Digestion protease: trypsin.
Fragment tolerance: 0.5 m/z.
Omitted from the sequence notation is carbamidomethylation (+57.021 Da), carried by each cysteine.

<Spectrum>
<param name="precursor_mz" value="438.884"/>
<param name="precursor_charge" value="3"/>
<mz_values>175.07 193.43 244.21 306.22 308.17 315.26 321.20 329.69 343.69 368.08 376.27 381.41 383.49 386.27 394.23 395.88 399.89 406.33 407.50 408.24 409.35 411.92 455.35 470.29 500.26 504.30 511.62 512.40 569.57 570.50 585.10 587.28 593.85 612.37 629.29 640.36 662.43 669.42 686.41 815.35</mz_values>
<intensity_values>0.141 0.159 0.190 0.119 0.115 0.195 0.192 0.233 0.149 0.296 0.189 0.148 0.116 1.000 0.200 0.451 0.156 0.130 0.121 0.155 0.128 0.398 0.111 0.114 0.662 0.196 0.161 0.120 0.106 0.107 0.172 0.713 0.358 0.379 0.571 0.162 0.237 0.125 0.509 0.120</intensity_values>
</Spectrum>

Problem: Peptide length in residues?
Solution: Number of residues: 12.

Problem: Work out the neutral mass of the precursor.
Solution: Subtract 1.00728 from the m/z and multiply the result by 3: 1313.630 Da.

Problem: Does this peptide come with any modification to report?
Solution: Nope.

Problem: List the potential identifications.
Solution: KGTENGVENPNR
P(correct): 99%

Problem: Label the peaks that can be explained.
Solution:
175.07 y1
315.26 y5^2+
343.69 b7^2+
386.27 y3
408.24 b8^2+
500.26 y4
587.28 b6
593.85 y11^2+
629.29 y5
686.41 b7
815.35 b8